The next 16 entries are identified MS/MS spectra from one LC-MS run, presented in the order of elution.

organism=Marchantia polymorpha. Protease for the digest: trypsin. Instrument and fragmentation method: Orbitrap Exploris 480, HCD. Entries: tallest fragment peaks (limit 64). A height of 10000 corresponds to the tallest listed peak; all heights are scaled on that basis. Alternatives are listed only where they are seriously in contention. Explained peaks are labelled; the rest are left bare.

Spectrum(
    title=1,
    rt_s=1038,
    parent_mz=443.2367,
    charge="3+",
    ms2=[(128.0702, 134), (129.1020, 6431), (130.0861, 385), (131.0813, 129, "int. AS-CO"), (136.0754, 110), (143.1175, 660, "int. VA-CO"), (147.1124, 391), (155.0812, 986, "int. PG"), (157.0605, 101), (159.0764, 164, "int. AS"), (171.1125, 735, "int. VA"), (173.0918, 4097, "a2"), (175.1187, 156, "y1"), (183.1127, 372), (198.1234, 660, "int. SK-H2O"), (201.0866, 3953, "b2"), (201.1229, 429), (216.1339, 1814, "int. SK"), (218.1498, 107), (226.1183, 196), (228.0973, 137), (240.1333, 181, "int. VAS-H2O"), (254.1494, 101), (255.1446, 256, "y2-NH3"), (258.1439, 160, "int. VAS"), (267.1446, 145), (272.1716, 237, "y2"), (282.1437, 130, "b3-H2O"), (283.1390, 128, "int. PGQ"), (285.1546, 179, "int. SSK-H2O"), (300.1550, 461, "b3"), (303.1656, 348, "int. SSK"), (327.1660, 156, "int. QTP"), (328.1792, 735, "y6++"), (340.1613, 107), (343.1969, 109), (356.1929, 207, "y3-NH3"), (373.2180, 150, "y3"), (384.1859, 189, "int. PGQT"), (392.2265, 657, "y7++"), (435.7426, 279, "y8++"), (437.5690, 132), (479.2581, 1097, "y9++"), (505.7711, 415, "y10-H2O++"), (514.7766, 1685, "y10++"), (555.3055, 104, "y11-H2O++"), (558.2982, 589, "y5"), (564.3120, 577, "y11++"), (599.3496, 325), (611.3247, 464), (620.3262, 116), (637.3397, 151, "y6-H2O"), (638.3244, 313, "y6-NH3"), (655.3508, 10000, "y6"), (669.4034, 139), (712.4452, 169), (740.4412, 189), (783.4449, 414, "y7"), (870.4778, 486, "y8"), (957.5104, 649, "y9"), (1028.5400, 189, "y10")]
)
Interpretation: AEVASSKPGQTPR
Assignment confidence: 0.99

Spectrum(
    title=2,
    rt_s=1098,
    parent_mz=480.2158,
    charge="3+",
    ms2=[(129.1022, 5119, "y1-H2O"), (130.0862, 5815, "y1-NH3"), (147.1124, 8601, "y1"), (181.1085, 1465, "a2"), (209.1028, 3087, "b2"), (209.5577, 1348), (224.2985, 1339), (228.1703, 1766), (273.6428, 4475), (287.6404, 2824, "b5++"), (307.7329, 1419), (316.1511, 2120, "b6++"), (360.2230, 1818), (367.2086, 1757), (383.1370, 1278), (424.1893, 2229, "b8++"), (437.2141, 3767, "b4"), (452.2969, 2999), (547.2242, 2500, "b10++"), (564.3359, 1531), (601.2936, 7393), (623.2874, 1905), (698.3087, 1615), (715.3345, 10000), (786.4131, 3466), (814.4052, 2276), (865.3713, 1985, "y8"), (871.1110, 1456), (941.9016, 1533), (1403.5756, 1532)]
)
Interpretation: HAIDHGSEMDQAK
Assignment confidence: 0.99

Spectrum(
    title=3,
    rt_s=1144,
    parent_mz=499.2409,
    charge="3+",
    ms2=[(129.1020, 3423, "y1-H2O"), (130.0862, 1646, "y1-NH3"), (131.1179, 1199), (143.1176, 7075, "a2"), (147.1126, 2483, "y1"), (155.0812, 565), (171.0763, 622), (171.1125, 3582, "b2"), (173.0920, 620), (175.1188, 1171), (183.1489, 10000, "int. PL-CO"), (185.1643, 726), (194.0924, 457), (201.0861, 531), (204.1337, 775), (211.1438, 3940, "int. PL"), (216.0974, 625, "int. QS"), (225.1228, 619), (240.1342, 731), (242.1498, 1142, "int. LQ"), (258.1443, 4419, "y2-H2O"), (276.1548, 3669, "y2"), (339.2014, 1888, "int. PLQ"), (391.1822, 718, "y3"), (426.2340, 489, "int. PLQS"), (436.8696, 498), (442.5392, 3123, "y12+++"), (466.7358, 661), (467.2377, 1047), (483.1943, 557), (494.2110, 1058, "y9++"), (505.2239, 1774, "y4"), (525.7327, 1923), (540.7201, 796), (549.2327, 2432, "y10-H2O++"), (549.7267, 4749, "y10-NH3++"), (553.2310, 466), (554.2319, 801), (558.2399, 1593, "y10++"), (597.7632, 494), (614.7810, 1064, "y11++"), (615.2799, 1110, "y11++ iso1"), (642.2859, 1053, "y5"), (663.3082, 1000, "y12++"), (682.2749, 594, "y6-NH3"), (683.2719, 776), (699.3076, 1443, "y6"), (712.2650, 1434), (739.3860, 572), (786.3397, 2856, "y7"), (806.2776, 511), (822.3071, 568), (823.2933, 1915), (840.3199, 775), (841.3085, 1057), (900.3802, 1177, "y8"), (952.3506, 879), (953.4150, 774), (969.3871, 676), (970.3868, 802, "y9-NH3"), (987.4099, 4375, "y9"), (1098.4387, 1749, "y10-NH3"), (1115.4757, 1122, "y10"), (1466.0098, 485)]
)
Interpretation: VAPLQSNSGHNDEK
Assignment confidence: 0.99

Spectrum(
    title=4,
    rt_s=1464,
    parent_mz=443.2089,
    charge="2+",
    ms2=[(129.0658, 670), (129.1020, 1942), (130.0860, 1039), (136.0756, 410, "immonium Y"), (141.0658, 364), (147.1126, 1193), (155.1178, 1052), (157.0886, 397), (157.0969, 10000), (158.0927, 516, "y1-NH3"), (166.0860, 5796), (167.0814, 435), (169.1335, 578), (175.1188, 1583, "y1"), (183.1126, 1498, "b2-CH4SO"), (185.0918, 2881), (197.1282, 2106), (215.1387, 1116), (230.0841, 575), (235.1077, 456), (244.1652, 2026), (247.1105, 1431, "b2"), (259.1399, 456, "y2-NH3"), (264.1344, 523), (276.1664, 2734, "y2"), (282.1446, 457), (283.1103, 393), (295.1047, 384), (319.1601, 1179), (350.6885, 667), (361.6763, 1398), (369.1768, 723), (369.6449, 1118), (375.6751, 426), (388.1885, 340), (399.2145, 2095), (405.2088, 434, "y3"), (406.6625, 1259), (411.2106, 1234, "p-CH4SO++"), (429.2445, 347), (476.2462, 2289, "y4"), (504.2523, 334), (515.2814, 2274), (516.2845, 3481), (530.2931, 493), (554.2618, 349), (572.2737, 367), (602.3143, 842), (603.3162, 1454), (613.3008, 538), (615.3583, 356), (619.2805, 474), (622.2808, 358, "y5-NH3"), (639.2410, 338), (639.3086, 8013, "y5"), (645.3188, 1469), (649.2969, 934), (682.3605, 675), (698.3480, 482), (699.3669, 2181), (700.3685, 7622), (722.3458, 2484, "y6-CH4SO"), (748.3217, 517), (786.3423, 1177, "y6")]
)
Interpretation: VM(ox)YAETR
Assignment confidence: 0.99
Likely also present: SPPSPVGDK (2+), giving y1 147.11, b2 185.09, b3 282.14, y3 319.16, b4 369.18, y5 515.28, y6 602.31, y7 699.37

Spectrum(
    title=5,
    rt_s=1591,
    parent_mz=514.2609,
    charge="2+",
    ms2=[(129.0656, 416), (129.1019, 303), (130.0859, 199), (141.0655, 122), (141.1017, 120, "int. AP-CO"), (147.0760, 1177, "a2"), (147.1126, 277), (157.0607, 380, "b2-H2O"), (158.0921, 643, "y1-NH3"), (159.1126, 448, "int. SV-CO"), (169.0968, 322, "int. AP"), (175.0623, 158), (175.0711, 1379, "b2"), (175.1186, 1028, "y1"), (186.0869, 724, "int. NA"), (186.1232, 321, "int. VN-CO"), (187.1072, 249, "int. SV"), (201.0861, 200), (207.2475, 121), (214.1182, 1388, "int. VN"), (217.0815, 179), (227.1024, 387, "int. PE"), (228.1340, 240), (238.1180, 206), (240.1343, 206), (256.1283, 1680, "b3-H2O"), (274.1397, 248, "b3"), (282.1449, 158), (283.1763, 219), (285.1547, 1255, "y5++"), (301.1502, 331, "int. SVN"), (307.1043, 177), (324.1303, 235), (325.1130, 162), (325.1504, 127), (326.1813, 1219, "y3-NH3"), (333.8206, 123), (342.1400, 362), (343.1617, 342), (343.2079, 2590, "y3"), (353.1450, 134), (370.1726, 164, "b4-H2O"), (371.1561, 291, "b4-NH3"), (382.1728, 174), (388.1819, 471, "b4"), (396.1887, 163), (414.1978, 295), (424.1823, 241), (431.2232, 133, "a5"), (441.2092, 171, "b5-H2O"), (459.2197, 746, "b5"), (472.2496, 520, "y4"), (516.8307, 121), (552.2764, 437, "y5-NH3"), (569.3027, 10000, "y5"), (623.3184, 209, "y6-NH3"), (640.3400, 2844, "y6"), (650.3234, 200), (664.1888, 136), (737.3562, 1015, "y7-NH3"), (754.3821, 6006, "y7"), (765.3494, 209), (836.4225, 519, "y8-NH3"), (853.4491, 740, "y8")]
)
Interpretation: SSVNAPEPAR
Assignment confidence: 0.99

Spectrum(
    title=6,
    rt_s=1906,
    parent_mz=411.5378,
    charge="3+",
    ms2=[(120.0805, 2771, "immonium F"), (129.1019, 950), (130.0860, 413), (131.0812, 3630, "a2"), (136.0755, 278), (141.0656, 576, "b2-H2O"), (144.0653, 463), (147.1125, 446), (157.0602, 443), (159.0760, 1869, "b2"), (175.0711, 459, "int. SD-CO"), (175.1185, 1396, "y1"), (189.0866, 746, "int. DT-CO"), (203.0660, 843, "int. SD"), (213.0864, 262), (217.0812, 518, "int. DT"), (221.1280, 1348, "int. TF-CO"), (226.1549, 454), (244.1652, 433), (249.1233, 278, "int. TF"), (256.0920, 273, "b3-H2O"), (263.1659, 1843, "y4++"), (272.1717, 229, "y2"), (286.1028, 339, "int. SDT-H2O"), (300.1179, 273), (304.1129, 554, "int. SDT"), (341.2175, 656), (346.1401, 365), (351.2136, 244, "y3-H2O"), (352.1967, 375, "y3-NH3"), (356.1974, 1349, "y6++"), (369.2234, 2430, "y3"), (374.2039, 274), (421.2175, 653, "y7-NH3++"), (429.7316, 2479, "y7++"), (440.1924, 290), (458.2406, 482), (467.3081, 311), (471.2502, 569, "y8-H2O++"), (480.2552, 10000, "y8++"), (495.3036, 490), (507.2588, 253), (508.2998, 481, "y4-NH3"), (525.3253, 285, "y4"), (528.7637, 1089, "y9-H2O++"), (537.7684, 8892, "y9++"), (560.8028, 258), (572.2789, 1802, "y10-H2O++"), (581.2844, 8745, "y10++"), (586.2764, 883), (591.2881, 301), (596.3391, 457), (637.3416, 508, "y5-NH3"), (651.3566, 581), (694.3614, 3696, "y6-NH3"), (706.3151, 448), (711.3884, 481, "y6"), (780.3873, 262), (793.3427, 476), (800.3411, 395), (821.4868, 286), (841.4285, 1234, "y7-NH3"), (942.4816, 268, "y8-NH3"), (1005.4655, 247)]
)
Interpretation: ASDTFGERPPR
Assignment confidence: 0.99

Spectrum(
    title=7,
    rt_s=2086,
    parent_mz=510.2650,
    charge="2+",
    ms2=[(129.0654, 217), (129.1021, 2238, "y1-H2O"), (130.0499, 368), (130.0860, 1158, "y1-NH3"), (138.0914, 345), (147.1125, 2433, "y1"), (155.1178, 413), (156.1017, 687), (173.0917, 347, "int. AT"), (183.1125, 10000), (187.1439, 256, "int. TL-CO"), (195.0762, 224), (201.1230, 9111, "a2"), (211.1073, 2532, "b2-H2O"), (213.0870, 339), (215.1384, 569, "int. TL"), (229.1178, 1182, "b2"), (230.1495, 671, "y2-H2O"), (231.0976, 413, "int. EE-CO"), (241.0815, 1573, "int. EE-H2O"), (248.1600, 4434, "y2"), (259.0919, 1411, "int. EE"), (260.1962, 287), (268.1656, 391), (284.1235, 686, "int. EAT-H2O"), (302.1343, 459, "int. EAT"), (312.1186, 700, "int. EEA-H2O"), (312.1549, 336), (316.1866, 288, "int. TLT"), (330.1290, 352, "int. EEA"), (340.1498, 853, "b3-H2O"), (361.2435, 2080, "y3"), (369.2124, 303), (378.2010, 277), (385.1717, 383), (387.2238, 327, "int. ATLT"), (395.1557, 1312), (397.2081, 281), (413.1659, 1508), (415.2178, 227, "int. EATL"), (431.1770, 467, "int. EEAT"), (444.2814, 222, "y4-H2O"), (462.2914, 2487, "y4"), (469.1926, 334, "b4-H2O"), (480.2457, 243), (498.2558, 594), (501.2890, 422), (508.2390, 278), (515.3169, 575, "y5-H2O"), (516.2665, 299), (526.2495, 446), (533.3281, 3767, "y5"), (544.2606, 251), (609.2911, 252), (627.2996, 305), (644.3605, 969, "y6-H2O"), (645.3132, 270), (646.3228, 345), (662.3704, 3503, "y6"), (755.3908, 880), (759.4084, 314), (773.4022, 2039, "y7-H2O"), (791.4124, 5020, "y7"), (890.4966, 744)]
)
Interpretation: EVEEATLTK
Assignment confidence: 0.99

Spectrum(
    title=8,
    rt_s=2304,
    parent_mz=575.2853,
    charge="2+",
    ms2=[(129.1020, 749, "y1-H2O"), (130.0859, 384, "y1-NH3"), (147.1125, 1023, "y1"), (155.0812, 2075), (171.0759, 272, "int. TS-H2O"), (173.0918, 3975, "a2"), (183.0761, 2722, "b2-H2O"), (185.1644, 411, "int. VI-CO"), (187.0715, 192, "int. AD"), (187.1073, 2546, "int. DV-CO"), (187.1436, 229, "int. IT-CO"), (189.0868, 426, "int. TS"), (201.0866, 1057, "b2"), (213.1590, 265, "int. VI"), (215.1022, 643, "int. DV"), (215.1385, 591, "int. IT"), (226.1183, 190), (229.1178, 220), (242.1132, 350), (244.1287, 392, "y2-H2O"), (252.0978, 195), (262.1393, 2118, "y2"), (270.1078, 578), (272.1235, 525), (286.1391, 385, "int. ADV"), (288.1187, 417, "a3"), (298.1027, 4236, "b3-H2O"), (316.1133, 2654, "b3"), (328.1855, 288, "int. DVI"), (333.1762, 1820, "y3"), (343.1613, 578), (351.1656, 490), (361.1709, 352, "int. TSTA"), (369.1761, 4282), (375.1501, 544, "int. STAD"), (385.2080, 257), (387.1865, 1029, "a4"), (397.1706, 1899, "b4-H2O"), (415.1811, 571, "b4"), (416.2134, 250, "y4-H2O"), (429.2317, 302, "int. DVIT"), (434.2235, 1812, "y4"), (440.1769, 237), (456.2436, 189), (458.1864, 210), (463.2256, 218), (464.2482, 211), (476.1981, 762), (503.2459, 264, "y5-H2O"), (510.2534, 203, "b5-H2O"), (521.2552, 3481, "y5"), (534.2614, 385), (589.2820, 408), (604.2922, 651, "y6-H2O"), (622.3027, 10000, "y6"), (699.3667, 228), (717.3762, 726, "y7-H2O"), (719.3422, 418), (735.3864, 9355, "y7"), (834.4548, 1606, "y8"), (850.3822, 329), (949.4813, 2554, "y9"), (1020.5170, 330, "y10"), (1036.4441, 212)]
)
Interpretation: EADVITSTADK
Assignment confidence: 0.99

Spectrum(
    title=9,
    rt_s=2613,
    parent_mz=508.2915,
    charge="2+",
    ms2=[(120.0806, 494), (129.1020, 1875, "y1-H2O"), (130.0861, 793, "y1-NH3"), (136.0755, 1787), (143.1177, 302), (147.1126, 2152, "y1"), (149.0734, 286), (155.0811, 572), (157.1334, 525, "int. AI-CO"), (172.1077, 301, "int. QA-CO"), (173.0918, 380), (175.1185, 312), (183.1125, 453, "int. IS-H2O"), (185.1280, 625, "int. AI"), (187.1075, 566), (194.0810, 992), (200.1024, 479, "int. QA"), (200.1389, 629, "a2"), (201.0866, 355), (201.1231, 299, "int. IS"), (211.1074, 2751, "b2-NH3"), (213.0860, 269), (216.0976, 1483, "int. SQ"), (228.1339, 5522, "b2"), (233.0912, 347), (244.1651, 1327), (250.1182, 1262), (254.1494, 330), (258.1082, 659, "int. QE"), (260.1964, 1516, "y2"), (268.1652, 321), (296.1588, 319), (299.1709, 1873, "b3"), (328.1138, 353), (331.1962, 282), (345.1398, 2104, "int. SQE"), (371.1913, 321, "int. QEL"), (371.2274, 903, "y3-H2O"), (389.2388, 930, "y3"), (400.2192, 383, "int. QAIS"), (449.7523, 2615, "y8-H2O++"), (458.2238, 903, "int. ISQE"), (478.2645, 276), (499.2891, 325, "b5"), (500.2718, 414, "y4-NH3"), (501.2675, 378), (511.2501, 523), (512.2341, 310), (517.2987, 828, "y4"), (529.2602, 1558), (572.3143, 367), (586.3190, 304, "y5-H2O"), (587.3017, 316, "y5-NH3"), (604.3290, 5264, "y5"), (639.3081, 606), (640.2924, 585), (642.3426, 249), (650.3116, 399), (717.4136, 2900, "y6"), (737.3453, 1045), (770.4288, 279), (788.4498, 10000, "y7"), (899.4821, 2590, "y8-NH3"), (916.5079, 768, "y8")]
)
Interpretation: VQAISQELK
Assignment confidence: 0.99

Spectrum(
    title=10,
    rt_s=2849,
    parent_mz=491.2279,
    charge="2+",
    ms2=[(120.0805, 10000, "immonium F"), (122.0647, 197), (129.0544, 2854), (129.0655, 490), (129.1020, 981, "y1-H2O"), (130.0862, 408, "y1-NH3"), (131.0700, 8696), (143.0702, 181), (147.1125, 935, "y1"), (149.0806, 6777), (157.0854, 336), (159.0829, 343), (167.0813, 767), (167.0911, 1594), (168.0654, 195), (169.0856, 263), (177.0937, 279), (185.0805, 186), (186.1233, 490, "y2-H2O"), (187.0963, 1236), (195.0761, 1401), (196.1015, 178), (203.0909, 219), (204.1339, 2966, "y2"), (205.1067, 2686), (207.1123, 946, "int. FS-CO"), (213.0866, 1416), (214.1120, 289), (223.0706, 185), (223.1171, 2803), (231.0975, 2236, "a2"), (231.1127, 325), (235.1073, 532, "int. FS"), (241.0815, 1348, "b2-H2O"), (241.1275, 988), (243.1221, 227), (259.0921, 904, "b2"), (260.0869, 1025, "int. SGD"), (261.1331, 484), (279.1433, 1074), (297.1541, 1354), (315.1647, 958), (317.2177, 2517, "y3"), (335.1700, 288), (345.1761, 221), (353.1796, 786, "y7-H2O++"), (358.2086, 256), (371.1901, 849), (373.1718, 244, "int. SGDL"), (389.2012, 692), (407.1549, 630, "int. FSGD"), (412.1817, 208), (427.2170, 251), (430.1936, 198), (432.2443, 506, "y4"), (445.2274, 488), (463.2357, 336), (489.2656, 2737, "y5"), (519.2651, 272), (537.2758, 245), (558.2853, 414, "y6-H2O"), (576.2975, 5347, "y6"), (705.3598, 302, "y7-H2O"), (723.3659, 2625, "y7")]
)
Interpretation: EEFSGDLGK
Assignment confidence: 0.99

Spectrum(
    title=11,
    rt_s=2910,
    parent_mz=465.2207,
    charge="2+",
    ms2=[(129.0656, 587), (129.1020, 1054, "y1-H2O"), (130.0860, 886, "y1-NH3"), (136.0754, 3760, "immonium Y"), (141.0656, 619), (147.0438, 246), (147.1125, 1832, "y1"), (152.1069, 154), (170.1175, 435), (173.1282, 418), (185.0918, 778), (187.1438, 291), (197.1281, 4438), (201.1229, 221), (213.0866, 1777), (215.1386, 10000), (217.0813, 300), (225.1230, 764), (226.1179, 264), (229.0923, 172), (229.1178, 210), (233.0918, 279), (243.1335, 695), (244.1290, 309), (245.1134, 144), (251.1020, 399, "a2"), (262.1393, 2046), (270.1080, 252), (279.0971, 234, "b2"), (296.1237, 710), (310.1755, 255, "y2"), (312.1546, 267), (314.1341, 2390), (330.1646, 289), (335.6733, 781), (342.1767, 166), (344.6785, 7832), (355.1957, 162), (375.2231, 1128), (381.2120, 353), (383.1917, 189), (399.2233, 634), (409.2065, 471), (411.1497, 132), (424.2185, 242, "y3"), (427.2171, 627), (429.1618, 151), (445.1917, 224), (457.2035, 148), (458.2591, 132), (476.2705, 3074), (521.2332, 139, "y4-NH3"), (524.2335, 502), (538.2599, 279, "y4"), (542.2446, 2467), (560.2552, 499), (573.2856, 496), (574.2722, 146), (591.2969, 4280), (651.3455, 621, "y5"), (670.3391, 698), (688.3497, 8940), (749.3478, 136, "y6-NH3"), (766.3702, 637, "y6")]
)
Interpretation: YDLNNYK
Assignment confidence: 0.90
Likely also present: ELPDTLDK (2+), giving b2 243.13, y2 262.14, y3 375.22, y4 476.27, y5 591.30, y6 688.35

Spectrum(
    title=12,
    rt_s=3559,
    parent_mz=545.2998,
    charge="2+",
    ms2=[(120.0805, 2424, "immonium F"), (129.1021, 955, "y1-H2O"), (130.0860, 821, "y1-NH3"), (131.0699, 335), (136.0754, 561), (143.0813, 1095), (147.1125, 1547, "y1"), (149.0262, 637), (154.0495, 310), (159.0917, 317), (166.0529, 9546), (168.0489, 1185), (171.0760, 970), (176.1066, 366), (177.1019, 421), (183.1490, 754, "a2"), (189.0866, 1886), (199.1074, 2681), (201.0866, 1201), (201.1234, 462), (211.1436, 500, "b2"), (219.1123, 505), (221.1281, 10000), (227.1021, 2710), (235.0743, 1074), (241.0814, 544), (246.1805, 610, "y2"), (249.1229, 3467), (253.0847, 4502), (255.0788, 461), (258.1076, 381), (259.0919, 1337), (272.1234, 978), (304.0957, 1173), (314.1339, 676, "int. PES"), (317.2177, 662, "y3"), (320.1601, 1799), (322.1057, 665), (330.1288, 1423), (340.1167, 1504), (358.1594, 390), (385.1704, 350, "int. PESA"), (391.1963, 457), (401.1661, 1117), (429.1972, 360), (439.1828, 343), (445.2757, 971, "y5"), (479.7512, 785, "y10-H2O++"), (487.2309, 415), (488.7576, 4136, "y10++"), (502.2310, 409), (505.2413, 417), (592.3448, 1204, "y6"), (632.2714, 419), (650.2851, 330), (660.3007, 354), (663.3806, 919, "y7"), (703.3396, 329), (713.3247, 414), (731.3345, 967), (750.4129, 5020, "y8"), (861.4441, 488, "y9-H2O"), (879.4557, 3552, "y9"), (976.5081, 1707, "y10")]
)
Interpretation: IPESAFGAAVK
Assignment confidence: 0.99

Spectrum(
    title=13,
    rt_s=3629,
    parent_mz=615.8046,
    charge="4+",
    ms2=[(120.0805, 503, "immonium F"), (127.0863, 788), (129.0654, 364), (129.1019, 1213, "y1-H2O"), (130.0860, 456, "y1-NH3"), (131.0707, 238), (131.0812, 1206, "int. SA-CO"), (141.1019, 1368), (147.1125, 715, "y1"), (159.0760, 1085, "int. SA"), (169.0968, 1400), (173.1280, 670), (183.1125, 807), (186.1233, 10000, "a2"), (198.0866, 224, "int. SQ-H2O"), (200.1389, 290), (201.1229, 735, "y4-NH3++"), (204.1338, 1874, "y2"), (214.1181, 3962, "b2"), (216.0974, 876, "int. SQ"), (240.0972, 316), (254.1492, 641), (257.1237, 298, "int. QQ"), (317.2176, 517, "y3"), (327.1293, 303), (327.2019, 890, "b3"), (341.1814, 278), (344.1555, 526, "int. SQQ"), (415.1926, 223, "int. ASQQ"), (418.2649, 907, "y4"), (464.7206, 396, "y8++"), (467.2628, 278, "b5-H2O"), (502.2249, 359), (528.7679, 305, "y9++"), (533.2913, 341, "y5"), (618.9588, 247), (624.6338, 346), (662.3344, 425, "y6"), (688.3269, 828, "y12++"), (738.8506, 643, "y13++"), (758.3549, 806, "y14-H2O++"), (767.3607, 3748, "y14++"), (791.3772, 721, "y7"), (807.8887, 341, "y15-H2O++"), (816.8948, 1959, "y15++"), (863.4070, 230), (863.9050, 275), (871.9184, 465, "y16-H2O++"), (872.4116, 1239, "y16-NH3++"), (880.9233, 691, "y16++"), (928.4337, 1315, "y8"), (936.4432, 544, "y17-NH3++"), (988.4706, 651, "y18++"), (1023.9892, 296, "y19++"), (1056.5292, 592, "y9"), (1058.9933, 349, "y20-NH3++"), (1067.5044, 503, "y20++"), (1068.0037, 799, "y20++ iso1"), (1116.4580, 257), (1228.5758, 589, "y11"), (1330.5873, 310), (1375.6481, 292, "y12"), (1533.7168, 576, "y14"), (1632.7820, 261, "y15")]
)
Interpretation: NVISASQQVGTFGDKHEEDTLGK
Assignment confidence: 0.99

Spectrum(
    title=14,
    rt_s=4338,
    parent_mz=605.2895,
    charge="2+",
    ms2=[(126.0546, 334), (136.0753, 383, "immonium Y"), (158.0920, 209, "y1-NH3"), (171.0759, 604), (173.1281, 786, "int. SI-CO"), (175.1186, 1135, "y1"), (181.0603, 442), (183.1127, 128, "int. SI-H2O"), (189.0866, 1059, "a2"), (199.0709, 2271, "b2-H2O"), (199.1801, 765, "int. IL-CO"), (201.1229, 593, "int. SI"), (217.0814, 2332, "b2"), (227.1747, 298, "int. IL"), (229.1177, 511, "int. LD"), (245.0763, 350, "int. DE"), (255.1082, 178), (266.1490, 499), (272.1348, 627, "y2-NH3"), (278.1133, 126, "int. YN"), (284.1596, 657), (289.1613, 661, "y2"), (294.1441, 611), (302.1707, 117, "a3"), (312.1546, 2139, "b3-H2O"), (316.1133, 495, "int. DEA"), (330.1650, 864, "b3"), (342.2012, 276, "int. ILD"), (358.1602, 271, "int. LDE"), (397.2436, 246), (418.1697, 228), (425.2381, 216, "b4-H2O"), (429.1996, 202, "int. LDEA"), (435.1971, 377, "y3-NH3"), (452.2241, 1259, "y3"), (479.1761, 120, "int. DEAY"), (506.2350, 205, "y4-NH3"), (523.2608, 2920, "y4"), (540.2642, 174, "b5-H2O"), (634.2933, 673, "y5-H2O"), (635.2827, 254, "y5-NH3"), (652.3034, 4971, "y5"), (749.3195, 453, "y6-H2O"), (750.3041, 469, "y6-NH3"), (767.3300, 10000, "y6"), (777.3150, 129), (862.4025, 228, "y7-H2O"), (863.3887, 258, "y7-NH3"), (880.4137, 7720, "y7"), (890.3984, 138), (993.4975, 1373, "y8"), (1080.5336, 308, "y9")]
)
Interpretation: ESILDEAYNR
Assignment confidence: 0.99

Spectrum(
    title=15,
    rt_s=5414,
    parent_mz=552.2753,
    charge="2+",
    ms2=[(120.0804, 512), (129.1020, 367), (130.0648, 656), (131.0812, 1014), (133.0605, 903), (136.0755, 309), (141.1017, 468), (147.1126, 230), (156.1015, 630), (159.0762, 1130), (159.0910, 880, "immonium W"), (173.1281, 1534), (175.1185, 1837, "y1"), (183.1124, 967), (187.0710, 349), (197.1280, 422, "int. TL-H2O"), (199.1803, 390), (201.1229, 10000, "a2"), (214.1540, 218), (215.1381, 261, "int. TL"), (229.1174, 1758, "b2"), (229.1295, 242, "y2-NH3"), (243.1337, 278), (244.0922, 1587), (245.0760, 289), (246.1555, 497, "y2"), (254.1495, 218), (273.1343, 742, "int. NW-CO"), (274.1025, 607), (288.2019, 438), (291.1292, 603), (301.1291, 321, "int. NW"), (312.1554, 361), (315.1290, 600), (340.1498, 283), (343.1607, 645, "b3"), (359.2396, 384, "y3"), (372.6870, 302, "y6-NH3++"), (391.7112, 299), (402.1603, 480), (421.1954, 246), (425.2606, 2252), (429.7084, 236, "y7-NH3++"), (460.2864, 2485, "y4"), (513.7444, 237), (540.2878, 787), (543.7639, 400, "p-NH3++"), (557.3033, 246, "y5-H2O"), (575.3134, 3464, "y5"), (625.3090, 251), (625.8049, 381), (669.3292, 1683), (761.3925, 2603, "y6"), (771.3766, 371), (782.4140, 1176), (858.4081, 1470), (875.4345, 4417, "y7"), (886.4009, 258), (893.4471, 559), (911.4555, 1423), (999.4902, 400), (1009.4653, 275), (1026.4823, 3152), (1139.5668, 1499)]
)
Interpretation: DINWDTLAR
Assignment confidence: 0.99
Likely also present: ISADQLDELEDHLR (3+), giving y2 288.20, y3 425.26, y4 540.29, y5 669.33, y6 782.41, y7 911.46, y8 1026.48, y9 1139.57

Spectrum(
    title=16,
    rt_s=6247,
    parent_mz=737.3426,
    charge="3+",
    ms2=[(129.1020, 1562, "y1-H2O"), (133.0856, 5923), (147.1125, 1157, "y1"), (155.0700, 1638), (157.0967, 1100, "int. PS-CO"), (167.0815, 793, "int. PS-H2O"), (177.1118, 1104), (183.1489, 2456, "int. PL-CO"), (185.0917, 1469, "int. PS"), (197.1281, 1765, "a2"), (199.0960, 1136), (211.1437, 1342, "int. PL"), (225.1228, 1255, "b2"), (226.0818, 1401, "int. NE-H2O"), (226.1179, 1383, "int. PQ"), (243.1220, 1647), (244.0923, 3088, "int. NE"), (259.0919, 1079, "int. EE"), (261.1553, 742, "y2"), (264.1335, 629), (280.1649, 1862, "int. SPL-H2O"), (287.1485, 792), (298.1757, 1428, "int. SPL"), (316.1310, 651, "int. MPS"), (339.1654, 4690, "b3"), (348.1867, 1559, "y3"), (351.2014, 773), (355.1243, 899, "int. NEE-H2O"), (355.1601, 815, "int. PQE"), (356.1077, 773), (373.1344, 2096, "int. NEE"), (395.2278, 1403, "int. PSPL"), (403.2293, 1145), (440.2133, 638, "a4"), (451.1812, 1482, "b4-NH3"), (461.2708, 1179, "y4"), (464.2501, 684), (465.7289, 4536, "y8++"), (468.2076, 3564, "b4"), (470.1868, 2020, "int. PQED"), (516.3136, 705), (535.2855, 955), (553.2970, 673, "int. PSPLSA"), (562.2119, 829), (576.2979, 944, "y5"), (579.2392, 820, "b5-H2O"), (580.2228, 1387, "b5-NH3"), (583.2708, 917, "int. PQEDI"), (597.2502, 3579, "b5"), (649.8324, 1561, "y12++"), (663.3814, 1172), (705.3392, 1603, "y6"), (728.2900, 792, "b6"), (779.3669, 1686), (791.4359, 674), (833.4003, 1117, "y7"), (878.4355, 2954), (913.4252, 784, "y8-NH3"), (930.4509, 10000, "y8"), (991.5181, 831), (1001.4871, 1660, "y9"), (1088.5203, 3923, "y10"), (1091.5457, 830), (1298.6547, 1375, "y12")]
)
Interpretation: (pyro)-QLNEEMPSPLSAPQEDISNK
Assignment confidence: 0.99
Likely also present: LGEHNIDVLEGNEQFINAAK (3+), giving y4 403.23, y5 516.31, y6 663.38, b7 779.37, y7 791.44, b8 878.44, b9 991.52, y10 1091.55